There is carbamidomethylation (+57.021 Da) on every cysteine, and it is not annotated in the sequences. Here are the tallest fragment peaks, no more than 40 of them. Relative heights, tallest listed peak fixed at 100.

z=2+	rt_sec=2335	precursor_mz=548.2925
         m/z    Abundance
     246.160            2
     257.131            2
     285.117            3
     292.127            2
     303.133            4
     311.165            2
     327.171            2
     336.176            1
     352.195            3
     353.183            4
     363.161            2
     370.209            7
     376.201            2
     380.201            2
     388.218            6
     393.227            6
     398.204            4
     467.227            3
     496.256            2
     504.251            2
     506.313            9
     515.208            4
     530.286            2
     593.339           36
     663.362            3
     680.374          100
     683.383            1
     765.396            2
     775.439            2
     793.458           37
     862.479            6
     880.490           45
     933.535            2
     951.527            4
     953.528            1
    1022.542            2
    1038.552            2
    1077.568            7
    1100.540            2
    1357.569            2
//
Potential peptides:
  GSASLSSLFAR	very strong
Mods: none
Intensity explained: 79%
Cleavages seen: 9 of 10
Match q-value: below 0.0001
Order taken from the database: A10-R11
Peak annotations: y6 (680.37) | y8 (880.49) | y7 (793.46) | y5 (593.34) | y4 (506.31) | y3 (393.23) | y8-18 (862.48) | b5-18 (398.20) | y9 (951.53) | b4 (303.13) | b4-18 (285.12) | y10 (1038.55) | y3-17 (376.20) | y2 (246.16) | y7-18 (775.44)

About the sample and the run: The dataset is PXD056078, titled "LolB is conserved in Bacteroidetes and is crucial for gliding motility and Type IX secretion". Source organism: Flavobacterium johnsoniae. Digestion: trypsin. Instrument | timsTOF Pro.